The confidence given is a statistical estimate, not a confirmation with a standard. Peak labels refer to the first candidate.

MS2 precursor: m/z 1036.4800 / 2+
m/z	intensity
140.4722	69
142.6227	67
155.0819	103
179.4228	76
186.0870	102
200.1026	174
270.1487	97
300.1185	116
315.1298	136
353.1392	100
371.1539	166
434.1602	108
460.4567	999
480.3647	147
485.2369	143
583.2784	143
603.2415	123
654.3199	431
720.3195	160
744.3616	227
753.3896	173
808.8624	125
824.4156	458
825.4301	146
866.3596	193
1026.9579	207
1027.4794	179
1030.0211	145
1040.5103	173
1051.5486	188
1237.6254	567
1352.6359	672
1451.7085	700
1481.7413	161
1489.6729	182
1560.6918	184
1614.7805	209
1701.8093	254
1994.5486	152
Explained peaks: 1451.7085 is y14; 1352.6359 is y13; 1237.6254 is y12; 824.4156 is y8; 654.3199 is y6; 1701.8093 is y16; 1614.7805 is y15; 1051.5486 is y10; 1489.6729 is b15; 1027.4794 is p-H2O²⁺; 753.3896 is y7; 371.1539 is b4; 720.3195 is b7; 583.2784 is y5; 603.2415 is b6-H2O; 300.1185 is b3; 353.1392 is b4-H2O
Proposed sequence: SPDASYVN(+0.98)GENIAVAGYSTR (prob. 99%)
Mods: deamidation on N8 | Chemical formula: C88H134N24O34 | Monoisotopic mass: 2070.9494 Da | Species: Homo sapiens | Neutral mass: 2070.945 Da | Order not shown by the fragments: S1-D3, G9-E10, N11-I12, G16-R20

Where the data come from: This one is from Homo sapiens. Conditions of this sample: strain: U2OS; material: whole cell lysate; method: SILAC (light vs heavy arginine), Q Exactive Top10 DDA. Fragmented using HCD.